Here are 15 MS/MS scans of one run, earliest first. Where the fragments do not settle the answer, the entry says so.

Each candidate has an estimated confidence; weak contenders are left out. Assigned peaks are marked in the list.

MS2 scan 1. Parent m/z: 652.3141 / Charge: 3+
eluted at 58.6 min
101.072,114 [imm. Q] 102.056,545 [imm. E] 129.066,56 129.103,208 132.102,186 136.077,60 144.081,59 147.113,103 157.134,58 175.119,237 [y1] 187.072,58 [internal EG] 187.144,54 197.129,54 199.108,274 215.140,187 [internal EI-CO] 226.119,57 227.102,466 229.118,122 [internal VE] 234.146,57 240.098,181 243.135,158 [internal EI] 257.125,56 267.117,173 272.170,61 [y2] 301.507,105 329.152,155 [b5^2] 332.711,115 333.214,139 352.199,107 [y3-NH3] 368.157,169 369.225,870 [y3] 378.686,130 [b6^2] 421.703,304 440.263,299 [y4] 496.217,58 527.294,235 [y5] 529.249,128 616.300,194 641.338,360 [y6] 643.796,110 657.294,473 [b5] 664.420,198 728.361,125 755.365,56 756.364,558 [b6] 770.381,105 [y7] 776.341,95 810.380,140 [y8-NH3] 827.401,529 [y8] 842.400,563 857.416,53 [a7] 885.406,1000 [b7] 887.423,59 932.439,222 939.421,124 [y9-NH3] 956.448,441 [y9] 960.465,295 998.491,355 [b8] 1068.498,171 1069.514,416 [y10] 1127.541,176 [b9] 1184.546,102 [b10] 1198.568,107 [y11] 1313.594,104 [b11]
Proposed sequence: RDQEQVEIEGENSAPPR with an M+1 precursor (99%)
Modifications: none
Chemical formula: C79H128N26O32
Protein: DET1- and DDB1-associated protein 1 (DDA1, Q5ZK14)

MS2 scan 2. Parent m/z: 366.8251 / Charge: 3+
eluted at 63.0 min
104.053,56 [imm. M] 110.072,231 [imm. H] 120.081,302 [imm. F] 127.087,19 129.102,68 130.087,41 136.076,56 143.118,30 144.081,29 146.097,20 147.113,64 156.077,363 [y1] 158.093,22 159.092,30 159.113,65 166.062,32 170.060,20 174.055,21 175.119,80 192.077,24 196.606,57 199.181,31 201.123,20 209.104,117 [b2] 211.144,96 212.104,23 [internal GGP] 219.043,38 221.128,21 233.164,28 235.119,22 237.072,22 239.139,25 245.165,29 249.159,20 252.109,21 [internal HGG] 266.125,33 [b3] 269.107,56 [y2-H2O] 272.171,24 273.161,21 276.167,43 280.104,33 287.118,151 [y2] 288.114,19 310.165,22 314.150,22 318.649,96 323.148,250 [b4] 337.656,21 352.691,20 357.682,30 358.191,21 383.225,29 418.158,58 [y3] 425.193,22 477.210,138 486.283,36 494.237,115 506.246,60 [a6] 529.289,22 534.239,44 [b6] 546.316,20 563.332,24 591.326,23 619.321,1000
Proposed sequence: AHGGPNFMMH (99%)
Modifications: none
Chemical formula: C47H67N15O12S2
Error: -0.0 ppm

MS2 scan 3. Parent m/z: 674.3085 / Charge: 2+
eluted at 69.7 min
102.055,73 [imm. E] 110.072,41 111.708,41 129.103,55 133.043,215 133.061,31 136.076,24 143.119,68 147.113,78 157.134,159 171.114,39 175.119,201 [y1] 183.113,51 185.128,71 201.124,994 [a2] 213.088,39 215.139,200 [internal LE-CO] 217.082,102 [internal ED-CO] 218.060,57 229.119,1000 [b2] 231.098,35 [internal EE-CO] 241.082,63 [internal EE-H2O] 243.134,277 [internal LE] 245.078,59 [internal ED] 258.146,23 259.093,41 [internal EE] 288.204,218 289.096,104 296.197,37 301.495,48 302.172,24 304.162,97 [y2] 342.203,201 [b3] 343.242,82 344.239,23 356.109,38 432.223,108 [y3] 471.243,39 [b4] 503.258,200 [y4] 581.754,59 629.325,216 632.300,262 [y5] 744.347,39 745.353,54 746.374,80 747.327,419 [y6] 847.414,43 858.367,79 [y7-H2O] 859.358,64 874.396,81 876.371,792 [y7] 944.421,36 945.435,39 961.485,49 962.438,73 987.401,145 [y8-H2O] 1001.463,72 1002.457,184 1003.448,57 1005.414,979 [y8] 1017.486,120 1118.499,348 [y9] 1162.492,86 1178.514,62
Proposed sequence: DLLEEDEAQER with an M+1 precursor (99%)
Modifications: none
Chemical formula: C54H87N15O25
Protein: Tyrosine-protein phosphatase non-receptor type 23 (PTPN23, A0A8V1ADX0)

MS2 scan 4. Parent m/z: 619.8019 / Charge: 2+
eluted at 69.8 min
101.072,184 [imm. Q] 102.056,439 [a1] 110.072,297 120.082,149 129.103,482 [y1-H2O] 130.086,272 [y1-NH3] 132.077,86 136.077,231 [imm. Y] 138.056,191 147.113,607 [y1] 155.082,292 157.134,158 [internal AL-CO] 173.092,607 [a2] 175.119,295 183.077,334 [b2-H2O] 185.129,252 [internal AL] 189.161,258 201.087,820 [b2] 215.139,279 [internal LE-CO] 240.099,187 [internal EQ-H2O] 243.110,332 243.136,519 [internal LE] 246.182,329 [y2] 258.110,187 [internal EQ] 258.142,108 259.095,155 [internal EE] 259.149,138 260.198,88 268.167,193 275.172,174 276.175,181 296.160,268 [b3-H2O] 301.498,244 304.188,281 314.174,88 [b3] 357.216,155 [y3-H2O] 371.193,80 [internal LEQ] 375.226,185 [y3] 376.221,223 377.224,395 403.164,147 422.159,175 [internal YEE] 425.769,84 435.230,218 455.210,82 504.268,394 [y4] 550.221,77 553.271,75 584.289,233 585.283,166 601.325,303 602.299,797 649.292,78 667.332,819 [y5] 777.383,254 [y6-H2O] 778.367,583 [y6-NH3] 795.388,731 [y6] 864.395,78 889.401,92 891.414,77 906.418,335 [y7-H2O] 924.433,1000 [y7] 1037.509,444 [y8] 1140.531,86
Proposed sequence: EALEQYEEVK with an M+1 precursor (99%)
Modifications: none
Chemical formula: C54H84N12O21
Protein: Switch-associated protein 70 (SWAP70, Q5F4B2)

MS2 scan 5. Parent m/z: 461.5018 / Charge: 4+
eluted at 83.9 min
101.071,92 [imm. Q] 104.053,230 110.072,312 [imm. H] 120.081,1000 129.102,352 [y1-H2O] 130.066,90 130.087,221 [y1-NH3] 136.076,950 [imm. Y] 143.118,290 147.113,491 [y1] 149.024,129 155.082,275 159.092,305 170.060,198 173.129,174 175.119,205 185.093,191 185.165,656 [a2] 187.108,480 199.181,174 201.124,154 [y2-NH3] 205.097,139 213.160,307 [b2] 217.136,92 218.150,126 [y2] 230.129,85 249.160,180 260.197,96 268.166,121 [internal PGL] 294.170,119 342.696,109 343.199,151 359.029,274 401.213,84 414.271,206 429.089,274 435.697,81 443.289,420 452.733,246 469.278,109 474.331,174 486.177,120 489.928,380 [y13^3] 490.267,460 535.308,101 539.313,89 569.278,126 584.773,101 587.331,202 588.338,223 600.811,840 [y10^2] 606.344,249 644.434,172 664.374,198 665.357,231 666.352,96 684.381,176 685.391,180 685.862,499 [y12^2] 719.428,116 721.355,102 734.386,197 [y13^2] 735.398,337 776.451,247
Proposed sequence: VIYPGLPSH[+57.0215]PQHELAK (15%); else VIYPGLPSHPQH[+57.0215]ELAK (15%); else other (70%)
The doubt is over which residue is modified.

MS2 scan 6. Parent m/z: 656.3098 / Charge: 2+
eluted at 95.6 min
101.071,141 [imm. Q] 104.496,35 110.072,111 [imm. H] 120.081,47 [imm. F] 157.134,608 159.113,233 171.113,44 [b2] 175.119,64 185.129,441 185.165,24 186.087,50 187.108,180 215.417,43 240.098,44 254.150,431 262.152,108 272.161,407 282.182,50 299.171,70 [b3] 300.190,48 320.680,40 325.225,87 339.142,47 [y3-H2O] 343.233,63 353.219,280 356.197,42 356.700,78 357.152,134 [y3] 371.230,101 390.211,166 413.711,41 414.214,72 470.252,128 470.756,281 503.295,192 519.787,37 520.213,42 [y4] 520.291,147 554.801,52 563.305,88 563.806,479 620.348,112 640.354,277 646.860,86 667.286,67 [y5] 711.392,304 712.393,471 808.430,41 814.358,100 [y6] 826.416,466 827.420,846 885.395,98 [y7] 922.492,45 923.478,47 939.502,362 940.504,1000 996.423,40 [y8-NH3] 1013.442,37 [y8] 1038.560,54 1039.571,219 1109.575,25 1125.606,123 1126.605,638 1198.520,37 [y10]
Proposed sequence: LGQQAFFYHSN (90%)
Modifications: none
Chemical formula: C61H82N16O17
Error: +0.5 ppm
Protein: Thymocyte nuclear protein 1 (THYN1, Q90679)

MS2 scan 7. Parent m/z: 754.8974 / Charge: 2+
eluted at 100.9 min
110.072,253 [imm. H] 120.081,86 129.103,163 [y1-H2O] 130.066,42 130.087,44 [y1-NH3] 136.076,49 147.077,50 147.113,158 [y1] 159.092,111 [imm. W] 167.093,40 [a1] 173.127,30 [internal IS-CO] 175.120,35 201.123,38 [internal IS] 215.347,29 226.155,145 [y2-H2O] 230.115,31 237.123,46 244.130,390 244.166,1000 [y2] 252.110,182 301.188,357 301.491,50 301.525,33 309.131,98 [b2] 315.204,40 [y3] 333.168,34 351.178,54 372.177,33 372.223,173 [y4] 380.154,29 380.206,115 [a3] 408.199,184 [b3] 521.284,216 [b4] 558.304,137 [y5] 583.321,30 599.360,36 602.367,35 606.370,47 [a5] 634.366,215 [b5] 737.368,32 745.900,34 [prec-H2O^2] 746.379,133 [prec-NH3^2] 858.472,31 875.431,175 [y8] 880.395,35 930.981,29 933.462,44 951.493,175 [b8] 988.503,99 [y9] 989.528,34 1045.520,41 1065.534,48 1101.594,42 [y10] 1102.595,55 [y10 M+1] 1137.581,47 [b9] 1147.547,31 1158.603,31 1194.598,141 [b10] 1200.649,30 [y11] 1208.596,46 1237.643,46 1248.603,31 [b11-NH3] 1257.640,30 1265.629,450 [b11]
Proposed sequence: [+57.0215]-HNVLISTEWGAPK (50%); else H[+57.0215]NVLISTEWGAPK (25%); else other (25%)
The doubt is over which residue is modified.

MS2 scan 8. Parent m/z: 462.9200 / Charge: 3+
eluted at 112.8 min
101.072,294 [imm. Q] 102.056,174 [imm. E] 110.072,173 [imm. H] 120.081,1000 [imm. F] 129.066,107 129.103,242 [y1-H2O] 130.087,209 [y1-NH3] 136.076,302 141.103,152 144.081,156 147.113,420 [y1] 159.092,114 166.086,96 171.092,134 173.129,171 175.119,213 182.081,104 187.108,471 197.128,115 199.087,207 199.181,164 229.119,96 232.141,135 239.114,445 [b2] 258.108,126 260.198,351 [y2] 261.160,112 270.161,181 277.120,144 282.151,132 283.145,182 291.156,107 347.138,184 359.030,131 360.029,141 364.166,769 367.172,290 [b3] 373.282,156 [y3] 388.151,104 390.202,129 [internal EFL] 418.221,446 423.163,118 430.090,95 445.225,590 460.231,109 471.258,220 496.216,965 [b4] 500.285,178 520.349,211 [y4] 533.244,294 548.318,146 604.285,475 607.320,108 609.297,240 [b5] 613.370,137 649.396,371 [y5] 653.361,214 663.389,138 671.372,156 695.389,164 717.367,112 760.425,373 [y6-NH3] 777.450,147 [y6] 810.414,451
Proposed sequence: THQELQEFLLK with an M+1 precursor (99%)
Modifications: none
Chemical formula: C63H100N16O19

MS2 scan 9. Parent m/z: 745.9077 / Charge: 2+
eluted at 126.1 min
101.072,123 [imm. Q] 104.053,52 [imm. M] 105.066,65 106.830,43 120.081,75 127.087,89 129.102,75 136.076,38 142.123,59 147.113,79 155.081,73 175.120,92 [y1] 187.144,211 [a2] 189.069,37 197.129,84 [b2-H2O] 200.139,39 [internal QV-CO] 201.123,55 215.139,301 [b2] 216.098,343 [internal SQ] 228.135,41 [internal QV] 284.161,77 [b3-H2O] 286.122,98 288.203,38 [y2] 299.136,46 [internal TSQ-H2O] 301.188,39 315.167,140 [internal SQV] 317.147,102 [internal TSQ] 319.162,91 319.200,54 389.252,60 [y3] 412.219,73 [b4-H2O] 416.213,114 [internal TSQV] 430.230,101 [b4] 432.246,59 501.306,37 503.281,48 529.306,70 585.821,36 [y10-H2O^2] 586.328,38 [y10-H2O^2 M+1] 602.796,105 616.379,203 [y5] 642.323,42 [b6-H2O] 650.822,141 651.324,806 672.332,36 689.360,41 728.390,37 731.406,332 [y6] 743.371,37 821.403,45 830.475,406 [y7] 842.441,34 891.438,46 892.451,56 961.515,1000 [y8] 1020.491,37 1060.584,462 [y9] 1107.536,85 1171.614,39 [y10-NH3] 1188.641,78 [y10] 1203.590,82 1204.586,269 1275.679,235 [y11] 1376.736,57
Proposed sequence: ITSQVMVDNLTLR with an M+1 precursor (99%)
Modifications: none
Chemical formula: C63H112N18O21S
Protein: Enoyl-CoA hydratase domain-containing protein 3, mitochondrial (ECHDC3, A0A8V0XN01)

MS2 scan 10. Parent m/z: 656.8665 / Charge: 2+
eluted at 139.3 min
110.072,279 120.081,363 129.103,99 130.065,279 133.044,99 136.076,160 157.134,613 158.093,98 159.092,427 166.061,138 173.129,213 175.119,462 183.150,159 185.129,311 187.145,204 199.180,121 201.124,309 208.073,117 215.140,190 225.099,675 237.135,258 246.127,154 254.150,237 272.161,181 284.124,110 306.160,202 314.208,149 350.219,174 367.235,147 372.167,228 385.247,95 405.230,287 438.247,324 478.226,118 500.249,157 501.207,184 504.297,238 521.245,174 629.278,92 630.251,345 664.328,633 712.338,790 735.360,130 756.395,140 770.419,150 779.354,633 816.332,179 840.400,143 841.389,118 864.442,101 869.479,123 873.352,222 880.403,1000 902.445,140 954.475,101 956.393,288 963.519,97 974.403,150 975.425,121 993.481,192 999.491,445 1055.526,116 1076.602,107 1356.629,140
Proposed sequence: not identified

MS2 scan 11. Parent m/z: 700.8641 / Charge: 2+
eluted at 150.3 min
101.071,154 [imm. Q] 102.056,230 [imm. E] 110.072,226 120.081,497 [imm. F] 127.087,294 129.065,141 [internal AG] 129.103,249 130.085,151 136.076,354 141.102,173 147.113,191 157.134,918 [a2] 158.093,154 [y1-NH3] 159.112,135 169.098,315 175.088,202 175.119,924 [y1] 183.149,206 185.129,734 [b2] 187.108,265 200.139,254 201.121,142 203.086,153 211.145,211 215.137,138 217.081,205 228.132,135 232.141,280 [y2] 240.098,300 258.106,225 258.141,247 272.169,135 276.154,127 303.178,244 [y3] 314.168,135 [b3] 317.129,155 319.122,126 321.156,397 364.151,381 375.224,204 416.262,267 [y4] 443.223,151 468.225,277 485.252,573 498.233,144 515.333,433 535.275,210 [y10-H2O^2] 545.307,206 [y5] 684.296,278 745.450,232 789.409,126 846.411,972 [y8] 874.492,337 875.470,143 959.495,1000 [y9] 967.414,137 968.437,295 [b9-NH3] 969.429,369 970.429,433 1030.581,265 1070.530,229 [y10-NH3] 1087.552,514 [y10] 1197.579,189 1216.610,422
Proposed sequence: ALEQLN[-17.0265]GFELAGR (70%); else other (30%)

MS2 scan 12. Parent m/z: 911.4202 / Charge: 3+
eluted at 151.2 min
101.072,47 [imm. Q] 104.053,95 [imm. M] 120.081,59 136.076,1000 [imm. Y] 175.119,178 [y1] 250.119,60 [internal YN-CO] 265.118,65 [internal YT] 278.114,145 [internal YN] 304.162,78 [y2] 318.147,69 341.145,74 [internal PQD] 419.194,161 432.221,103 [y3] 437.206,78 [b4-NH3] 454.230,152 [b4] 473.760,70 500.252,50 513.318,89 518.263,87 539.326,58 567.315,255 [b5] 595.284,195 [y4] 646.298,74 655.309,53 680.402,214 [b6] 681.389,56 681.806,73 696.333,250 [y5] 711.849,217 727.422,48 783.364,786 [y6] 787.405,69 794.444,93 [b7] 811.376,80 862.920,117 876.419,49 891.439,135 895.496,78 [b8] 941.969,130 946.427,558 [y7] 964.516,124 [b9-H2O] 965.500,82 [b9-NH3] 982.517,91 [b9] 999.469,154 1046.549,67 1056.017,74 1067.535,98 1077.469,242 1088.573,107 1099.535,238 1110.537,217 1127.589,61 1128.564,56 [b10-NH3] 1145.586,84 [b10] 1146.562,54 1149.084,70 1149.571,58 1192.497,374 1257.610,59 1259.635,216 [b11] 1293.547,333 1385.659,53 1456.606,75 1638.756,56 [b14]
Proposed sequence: LPQDIINTSYNYTDM[+15.9949]YSTYQER with an M+1 precursor (90%)
Modifications: oxidation on M15
Chemical formula: C119H175N29O43S

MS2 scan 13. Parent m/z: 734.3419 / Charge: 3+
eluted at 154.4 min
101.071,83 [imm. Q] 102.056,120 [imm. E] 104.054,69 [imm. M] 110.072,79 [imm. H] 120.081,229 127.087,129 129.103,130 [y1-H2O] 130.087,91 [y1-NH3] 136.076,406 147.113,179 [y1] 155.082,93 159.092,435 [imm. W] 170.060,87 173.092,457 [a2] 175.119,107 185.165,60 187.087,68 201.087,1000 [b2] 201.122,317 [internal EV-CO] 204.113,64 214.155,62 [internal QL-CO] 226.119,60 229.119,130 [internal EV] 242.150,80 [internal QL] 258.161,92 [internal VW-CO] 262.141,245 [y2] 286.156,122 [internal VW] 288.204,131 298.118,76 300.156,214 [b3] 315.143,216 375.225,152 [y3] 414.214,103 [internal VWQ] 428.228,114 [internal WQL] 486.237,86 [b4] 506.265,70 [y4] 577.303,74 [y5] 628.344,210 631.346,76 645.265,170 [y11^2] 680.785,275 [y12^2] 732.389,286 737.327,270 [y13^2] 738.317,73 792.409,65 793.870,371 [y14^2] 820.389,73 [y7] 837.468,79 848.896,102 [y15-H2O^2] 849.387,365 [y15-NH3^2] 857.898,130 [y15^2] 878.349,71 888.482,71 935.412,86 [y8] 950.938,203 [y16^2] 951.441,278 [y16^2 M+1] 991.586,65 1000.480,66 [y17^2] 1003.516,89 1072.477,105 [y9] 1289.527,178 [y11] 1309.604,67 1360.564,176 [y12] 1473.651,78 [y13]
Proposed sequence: AEVWQLLAGC[+57.0215]HDNEAMLDK with an M+1 precursor (99%)
Modifications: carbamidomethylation on C10
Chemical formula: C94H146N26O31S2
Protein: Rab GTPase-activating protein 1-like (RABGAP1L, Q5ZJ17)

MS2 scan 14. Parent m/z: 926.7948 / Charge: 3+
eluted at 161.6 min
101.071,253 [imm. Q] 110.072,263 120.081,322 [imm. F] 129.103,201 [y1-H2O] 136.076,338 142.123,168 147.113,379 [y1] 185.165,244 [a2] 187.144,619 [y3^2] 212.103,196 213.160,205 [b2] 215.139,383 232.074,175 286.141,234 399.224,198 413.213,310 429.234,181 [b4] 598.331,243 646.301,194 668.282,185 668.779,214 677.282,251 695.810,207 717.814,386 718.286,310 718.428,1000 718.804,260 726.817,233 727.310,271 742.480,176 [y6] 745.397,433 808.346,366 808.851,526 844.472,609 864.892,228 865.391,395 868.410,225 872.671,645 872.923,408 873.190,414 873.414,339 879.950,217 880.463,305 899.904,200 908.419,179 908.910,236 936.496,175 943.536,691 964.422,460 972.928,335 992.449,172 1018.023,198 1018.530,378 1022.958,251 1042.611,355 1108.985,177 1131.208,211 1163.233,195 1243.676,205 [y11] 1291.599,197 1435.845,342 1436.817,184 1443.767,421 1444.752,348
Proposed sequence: IVDTIC[+57.0215]NC[+57.0215]FQGPQTDEGVQLQIIK with an M+2 precursor (50%); else other (50%)

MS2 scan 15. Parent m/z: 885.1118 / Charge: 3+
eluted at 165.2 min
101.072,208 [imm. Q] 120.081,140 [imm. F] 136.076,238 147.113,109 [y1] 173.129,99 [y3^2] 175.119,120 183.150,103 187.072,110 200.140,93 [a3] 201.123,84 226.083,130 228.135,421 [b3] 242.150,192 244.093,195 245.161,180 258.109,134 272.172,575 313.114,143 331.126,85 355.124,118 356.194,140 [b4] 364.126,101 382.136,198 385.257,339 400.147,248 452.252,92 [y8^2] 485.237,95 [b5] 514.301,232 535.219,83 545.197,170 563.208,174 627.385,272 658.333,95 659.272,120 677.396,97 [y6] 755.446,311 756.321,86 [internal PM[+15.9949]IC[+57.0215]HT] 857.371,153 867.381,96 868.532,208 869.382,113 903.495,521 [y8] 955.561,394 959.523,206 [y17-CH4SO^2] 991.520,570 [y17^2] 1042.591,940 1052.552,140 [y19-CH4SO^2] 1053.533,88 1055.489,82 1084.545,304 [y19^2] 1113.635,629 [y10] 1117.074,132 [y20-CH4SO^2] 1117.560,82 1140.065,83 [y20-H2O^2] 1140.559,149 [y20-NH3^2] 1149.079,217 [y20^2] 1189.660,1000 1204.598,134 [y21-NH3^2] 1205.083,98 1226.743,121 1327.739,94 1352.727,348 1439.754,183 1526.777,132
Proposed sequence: GGLQEGEPM[+15.9949]IC[+57.0215]HTLPLPEGFQVVK with an M+1 precursor (90%)
Modifications: oxidation on M9 and carbamidomethylation on C11
Chemical formula: C117H186N30O36S2
Protein: Transcriptional repressor CTCF (CTCF, Q08705)

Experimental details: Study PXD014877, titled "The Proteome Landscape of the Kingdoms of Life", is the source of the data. Recorded for this sample: organism: Gallus gallus; fraction: high-pH fraction 7. The peptides result from digestion with trypsin. MS/MS on Q Exactive, fragmentation by HCD.